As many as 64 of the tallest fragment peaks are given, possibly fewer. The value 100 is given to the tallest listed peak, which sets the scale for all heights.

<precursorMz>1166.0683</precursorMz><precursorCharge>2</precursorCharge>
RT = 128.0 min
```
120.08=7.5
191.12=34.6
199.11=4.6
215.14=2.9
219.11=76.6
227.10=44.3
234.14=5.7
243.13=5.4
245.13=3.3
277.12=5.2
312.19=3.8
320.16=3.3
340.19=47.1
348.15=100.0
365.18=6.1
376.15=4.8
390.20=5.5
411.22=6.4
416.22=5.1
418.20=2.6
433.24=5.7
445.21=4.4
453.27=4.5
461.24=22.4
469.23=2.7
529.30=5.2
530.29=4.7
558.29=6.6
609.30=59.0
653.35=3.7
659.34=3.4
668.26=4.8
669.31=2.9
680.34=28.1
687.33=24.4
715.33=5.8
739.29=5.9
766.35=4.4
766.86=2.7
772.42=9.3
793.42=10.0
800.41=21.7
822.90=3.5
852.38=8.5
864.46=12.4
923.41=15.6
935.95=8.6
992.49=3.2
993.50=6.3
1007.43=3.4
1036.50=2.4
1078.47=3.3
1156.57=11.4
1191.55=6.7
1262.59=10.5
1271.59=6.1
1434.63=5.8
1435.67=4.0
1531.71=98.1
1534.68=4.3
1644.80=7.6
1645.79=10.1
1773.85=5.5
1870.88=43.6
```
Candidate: AFELPELPYDYEALAPFMSK - 0.99
Formula: C111H159N21O32S
Theoretical neutral mass: 2330.1181 Da
Matched intensity: 88%
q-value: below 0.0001
Fragment ions:
- 120.08: Imm-F
- 191.12: a2
- 199.11: int(PE-CO)
- 215.14: int(EL-CO)
- 219.11: b2
- 227.10: int(PE)
- 234.14: y2
- 243.13: int(EL)
- 245.13: int(PF)
- 277.12: int(FE)
- 320.16: a3
- 340.19: int(ELP)
- 348.15: b3
- 365.18: y3
- 376.15: int(PYD)
- 390.20: int(FEL)
- 433.24: a4
- 453.27: int(LPEL)
- 461.24: b4
- 469.23: int(ELPE)
- 530.29: a5
- 558.29: b5
- 609.30: y5
- 659.34: a6
- 668.26: int(PYDYE)
- 680.34: y6
- 687.33: b6
- 715.33: int(PELPYD)
- 739.29: int(PYDYEA)
- 766.35: y13(2+)
- 772.42: a7
- 793.42: y7
- 800.41: b7
- 822.90: y14(2+)
- 864.46: y8
- 935.95: y16(2+)
- 992.49: y17(2+)
- 993.50: y9
- 1156.57: y10
- 1271.59: y11
- 1531.71: y13
- 1644.80: y14
- 1645.79: y14+i
- 1870.88: y16

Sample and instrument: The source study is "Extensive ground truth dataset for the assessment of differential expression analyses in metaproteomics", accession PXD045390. The peptides result from digestion with trypsin. Instrument and fragmentation method: Orbitrap Exploris 480, HCD.